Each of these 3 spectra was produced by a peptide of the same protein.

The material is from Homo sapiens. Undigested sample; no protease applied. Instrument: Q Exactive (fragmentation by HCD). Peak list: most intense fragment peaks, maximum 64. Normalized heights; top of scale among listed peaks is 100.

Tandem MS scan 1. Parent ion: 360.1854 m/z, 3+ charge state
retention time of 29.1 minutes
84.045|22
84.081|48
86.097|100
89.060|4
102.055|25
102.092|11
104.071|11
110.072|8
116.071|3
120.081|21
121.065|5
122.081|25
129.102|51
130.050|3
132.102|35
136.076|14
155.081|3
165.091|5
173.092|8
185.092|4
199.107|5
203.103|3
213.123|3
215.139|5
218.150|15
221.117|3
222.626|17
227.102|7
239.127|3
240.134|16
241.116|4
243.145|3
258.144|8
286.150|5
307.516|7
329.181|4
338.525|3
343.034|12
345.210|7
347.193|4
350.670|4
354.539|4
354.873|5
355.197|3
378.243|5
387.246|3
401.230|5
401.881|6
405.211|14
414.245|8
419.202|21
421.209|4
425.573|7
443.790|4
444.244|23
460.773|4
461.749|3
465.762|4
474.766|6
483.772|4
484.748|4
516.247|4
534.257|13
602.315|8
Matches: {"KEFETPEKA": "99%"}
Explained peaks: 218.150 = y2 | 347.193 = y3 | 444.244 = y4 | 222.626 = y4^2+ | 258.144 = b2 | 405.211 = b3 | 534.257 = b4 | 329.181 = y3-H2O | 240.134 = b2-H2O | 241.116 = b2-NH3 | 121.065 = b2-NH3^2+ | 516.247 = b4-H2O | 355.197 = int(PEK) | 84.045 = immonium E-H2O | 84.081 = immonium K-NH3 | 102.055 = immonium E | 120.081 = immonium F

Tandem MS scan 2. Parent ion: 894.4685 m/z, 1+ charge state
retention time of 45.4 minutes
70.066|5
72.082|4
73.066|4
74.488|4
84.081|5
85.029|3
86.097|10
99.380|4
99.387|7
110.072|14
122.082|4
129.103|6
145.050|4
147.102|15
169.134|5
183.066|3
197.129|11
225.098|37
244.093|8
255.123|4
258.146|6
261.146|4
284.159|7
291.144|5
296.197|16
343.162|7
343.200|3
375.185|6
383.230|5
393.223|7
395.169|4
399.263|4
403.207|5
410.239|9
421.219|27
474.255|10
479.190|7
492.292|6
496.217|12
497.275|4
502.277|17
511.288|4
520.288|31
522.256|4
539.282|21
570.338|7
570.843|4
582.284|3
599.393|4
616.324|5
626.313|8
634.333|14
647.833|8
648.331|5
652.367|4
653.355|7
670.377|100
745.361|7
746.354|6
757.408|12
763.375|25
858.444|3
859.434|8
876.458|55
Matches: {"HSPVVNEL": "99%"}
Explained peaks: 261.146 = y2 | 375.185 = y3 | 474.255 = y4 | 670.377 = y6 | 757.408 = y7 | 225.098 = b2 | 421.219 = b4 | 520.288 = b5 | 634.333 = b6 | 763.375 = b7 | 652.367 = y6-H2O | 653.355 = y6-NH3 | 403.207 = b4-H2O | 502.277 = b5-H2O | 616.324 = b6-H2O | 745.361 = b7-H2O | 746.354 = b7-NH3 | 393.223 = a4 | 492.292 = a5 | 876.458 = parent-H2O | 169.134 = int(PV-CO) | 197.129 = int(PV) | 244.093 = int(NE) | 284.159 = int(SPV) | 296.197 = int(PVV) | 343.162 = int(VNE) | 383.230 = int(SPVV) | 410.239 = int(PVVN) | 539.282 = int(PVVNE) | 70.066 = immonium P | 72.082 = immonium V | 86.097 = immonium L/I | 110.072 = immonium H

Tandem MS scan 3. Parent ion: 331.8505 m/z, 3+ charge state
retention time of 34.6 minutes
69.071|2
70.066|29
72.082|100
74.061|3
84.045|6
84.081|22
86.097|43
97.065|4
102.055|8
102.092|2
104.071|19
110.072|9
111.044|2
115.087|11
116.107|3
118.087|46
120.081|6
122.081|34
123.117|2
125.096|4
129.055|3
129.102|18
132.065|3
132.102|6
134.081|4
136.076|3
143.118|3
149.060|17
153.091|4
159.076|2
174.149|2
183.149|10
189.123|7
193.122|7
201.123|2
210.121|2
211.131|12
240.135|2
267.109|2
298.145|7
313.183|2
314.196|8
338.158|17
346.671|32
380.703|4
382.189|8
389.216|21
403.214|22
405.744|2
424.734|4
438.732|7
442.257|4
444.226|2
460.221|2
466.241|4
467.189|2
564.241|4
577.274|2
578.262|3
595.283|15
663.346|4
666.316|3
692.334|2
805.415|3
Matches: {"KEAHEPLAV": "99%"}
Explained peaks: 118.087 = y1 | 189.123 = y2 | 466.241 = b4 | 595.283 = b5 | 298.145 = b5^2+ | 692.334 = b6 | 346.671 = b6^2+ | 805.415 = b7 | 403.214 = b7^2+ | 438.732 = b8^2+ | 240.135 = b2-H2O | 577.274 = b5-H2O | 578.262 = b5-NH3 | 338.158 = b6-NH3^2+ | 267.109 = int(HE) | 467.189 = int(EAHE) | 70.066 = immonium P | 72.082 = immonium V | 84.045 = immonium E-H2O | 84.081 = immonium K-NH3 | 86.097 = immonium L/I | 102.055 = immonium E | 110.072 = immonium H

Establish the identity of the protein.
Nucleolar protein 58 (NOP58, Q9Y2X3).

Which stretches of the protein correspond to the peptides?
KEFETPEKA (30-38), KEAHEPLAV (81-89), HSPVVNEL (108-115).

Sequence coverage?
5%, that is 26 of 529 residues.